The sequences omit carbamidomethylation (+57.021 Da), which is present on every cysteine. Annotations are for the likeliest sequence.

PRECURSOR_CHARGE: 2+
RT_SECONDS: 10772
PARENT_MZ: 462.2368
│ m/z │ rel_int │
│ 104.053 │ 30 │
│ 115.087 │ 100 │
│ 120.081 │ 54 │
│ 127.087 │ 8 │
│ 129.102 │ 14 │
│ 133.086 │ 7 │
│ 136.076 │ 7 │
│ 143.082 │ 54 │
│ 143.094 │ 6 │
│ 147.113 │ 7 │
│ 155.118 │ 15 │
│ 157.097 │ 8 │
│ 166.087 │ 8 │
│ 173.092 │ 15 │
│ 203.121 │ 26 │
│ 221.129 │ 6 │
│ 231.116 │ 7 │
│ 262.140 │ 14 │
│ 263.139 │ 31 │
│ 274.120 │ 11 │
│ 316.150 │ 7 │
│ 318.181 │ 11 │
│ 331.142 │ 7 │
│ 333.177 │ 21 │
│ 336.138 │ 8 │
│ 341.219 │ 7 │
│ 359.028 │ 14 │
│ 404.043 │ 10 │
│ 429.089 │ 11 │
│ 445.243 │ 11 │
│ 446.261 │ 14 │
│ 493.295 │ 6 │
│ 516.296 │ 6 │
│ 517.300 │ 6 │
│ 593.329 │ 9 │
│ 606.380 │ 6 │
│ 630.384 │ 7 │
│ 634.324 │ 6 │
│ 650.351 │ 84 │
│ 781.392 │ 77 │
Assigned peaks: 147.113 y1 +K, 262.140 y2 +D, 333.177 y3 +A, 446.261 y4 +L, 593.329 y5 +F, 650.351 y6 +G, 781.392 y7 +M, 143.082 b1 +(+43.01)-V, 274.120 b2 +M, 331.142 b3 +G, 129.102 y1-18, 316.150 y3-17, 115.087 a1, 318.181 GFL internal, 336.138 MGF internal, 104.053 immonium M, 120.081 immonium F
Likeliest peptide: (+43.01)-VMGFLADK (prob. 0.99)
Mods: carbamylation on the N-terminus
Formula: C41H66N10O12S
Precursor mass error: +0.9 ppm
Matched intensity: 69%
Bonds covered: 7 of 7
Protein match: Cleavage and polyadenylation specificity factor subunit 3 (CPSF3, Q9UKF6)
Residues: 466-473
Protein's organism: Homo sapiens
Residues whose order the peaks leave open: none

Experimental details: Sample organism: Homo sapiens. Experimental condition: material: cells; strain: 143B.TK- and its rho0 derivative (mixed); method: SILAC labelling, Q Exactive; silac mix: rho0 cells versus parental 143B.TK- cells. The proteins underwent trypsin digestion. Precursor fragmentation: HCD.